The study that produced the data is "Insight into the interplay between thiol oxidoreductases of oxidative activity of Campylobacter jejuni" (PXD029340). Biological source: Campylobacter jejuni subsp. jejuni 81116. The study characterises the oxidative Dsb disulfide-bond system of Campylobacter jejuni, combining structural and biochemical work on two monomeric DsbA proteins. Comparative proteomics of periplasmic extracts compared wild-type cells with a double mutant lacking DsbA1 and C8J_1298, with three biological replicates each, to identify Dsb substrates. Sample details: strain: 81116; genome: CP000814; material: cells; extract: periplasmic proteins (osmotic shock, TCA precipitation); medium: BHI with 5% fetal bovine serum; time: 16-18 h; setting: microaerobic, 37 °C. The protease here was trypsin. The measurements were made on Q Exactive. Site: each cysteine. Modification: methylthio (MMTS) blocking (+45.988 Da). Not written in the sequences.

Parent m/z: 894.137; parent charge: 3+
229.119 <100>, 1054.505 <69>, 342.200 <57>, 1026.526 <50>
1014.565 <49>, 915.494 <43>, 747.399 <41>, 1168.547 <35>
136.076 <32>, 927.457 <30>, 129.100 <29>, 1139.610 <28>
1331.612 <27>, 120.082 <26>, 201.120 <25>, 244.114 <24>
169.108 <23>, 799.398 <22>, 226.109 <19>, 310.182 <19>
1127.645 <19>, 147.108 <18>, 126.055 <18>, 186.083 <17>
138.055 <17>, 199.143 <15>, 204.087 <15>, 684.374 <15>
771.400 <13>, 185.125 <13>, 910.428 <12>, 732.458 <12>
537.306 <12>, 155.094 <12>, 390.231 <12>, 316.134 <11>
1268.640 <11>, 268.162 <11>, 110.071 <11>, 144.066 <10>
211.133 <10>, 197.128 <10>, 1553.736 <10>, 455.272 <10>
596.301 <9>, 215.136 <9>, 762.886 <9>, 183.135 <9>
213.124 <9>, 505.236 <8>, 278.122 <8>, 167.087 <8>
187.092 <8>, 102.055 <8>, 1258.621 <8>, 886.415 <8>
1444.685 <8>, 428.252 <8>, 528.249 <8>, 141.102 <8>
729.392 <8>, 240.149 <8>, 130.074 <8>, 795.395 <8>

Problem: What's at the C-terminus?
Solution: K, that is, lysine.

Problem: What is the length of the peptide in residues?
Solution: Length: 24 residues.

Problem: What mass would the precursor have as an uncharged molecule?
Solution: The expression (m/z − 1.00728) × 3 evaluates to 2679.389 Da.

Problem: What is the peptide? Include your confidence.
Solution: KALDFTAPAVLGNNEIVQDFNLYK
Assignment confidence: confident
Alternative assignments: -

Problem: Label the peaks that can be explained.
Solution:
102.055,immonium E
120.082,immonium F
136.076,immonium Y
310.182,y2
428.252,b4
537.306,y4
684.374,y5
729.392,b7-H2O
747.399,b7
762.886,b15-NH3++
771.400,b15++
799.398,y6
910.428,y7-NH3
915.494,b9
927.457,y7
1014.565,b10
1026.526,y8
1127.645,b11
1139.610,y9
1268.640,y10
1553.736,y13
Looks chimeric with: VELLYNPAFCSLATAK [z=2] - b2 229.119, b3 342.200, y8 886.415, y10 1054.505, y11 1168.547, y12 1331.612